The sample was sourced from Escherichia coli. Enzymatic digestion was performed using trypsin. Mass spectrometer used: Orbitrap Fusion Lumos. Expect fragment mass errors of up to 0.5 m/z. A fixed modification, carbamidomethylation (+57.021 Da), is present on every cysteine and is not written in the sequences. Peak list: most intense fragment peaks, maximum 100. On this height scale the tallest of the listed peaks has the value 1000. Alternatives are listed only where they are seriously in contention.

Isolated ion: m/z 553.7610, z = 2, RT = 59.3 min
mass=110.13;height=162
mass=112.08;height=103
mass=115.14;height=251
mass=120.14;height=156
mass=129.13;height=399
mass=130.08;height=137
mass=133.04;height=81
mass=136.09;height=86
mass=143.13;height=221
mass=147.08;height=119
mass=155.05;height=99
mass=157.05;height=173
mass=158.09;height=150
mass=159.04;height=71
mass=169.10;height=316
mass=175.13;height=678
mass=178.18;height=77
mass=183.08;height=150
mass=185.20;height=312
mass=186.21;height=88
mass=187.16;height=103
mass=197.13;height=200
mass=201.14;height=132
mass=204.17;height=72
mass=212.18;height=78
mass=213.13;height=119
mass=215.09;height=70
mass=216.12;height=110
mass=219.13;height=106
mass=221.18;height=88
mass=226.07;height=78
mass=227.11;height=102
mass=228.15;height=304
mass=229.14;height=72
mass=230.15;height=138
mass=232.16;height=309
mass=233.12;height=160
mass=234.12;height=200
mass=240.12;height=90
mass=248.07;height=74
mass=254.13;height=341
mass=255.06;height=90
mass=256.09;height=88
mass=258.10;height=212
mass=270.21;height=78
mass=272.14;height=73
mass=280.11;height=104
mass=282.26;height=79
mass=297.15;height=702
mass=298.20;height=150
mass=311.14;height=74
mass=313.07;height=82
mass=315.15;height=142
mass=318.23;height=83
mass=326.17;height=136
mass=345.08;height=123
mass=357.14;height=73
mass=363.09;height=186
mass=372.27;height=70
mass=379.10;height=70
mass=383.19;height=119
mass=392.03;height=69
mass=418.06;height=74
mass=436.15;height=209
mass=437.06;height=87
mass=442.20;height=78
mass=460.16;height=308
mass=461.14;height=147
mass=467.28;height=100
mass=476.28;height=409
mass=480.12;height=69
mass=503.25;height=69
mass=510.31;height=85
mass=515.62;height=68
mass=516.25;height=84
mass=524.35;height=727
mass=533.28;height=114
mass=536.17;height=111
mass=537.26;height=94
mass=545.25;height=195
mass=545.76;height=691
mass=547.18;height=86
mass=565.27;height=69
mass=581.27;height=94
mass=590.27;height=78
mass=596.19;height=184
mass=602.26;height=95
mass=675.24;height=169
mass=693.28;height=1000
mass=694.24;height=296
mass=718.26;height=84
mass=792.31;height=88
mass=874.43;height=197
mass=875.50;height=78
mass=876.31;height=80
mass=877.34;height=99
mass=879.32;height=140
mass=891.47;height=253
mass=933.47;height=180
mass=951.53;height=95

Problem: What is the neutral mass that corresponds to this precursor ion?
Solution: The expression (m/z − 1.00728) × 2 evaluates to 1105.507 Da.

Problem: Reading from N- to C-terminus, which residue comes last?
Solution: Lysine (K).

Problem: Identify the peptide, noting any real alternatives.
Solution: (+43.01)-ALSVPCSDSK
P(correct): 0.90

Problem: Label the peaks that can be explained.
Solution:
- y(1) +K, 147.08
- y(2) +S, 234.12
- y(4) +SD, 436.15
- y(5) +C, 596.19
- y(6) +P, 693.28
- y(7) +V, 792.31
- y(8) +S, 879.32
- b(1) +(+43.01)-A, 115.14
- b(2) +L, 228.15
- b(3) +S, 315.15
- y(1)-H2O, 129.13
- y(2)-H2O, 216.12
- y(6)-H2O, 675.24
- b(3)-H2O, 297.15
- y(6) iso1, 694.24

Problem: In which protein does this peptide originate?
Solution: Chaperonin GroEL (groEL, P0A6F7), residues 133 to 142.